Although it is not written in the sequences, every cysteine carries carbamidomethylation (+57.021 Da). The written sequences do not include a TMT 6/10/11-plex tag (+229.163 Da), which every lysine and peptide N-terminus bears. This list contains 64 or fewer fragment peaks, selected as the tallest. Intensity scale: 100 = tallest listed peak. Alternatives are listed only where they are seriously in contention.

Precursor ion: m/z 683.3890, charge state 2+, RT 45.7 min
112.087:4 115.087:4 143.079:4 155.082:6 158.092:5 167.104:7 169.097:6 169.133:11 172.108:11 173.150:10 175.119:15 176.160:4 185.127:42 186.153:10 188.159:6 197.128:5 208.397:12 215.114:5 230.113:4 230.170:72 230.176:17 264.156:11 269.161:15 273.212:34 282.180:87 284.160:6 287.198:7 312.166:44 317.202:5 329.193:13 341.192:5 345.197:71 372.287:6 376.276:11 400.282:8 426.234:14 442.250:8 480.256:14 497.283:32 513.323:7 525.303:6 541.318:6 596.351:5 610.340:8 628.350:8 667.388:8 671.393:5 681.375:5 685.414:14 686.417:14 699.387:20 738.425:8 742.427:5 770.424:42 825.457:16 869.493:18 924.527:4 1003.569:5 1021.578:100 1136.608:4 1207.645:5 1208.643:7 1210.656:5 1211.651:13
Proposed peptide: DPVSAAVPAPGR, probability 0.99
Modified residues: only the fixed ones
Monoisotopic mass: 1364.7615 Da
Mass error: +1.4 ppm
Matched intensity: 62%
Bond coverage: 9 of 11
Taxon: Homo sapiens
Observed mass: 1364.763 Da
Residues whose order the peaks leave open: P8-A9, P10-G11
Peaks accounted for:
mz,ion
112.087,imm R-NH3
155.082,int. PG
158.092,y1-NH3
169.097,int. PA
169.133,int. PV-CO
175.119,y1
197.128,int. PV
215.114,y2-NH3
230.113,int. SAA
230.170,tag ion
284.160,int. PVS
312.166,y3-NH3
317.202,a1
329.193,y3
345.197,b1
426.234,int. PVSAA
442.250,b2
480.256,y5-NH3
497.283,y5
513.323,a3
525.303,int. PVSAAV
541.318,b3
596.351,y6
610.340,b4-H2O
628.350,b4
667.388,y7
671.393,a5
681.375,b5-H2O
699.387,b5
738.425,y8
742.427,a6
770.424,b6
825.457,y9
869.493,b7
924.527,y10
1003.569,y11-H2O
1021.578,y11

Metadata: Sample species: Homo sapiens. The sample: run type: fraction series; material: cells; fraction: 3. The sample was digested using trypsin. Mass spectrometer: Q Exactive HF. Fragmentation method: HCD.